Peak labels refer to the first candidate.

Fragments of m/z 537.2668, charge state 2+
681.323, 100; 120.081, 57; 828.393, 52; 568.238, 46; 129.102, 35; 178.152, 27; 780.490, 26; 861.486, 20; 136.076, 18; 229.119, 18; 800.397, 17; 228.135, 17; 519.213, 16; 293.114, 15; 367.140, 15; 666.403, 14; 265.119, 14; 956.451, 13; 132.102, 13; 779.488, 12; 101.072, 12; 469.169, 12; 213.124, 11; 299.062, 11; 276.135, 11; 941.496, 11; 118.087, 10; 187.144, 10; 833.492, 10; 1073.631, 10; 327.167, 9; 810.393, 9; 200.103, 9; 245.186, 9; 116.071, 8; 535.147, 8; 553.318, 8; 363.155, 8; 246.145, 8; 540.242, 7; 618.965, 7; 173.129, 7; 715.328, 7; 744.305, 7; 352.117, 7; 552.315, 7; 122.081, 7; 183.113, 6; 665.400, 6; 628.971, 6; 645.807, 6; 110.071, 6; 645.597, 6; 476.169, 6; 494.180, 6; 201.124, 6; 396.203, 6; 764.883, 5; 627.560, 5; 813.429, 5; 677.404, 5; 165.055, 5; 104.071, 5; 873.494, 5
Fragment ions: 118.087: y1 +V, 246.145: y2 +Q, 469.169: b4, 568.238: b5 +V, 681.323: b6 +L, 828.393: b7 +F, 956.451: b8 +Q, 228.135: y2-H2O, 229.119: y2-NH3, 540.242: a5, 800.397: a7, 101.072: immonium Q, 110.071: immonium H, 120.081: immonium F
Peptide candidates:
#1 SEHDVLFQV - confident, 99%
Chemical formula: C48H72N12O16
Calculated monoisotopic mass: 1072.5189 Da
Error: +0.1 ppm
Matched intensity: 43%
Precursor neutral mass: 1072.519 Da

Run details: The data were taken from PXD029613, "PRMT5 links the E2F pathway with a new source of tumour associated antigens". In terms of species, the sample is from Homo sapiens. No protease was used to prepare these peptides. Acquired on Orbitrap Fusion Lumos.